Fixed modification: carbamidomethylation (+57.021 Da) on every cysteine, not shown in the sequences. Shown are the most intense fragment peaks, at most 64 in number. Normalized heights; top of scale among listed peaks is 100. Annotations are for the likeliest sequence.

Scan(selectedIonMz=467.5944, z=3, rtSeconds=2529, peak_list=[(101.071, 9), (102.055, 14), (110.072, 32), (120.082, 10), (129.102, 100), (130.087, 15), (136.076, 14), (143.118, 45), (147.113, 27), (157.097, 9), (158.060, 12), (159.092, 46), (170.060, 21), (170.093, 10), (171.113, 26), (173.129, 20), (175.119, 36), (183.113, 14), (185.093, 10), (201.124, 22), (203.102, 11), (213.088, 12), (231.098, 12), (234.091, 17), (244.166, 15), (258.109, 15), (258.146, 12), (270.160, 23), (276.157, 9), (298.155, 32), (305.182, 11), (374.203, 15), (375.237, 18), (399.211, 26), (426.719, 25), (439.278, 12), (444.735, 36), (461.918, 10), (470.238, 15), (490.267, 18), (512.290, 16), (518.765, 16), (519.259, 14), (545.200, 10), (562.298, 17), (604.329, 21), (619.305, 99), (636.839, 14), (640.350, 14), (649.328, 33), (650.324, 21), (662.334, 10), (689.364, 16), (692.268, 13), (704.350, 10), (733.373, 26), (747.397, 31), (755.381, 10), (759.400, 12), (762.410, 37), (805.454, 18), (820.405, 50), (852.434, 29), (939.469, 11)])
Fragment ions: y1 at 147.113; y2 at 276.157; y3++ at 203.102; y5 at 662.334; y11++ at 636.839; y1-H2O at 129.102; y1-NH3 at 130.087; y2-H2O at 258.146; parent-NH3+++ at 461.918; Imm-E at 102.055
First choice: KTELGPLKEEEK, probability 90%
PTMs: none
Molecular formula: C61H105N15O22
Error: +3.9 ppm
Bond coverage: 5 of 11
Source protein: Teashirt homolog 2 (TSHZ2, Q9NRE2)
Observed mass: 1399.761 Da

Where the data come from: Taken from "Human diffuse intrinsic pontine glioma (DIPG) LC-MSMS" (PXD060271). Species: Homo sapiens. The proteins underwent trypsin digestion. The mass spectrometer used was Q Exactive HF, with HCD as the fragmentation method.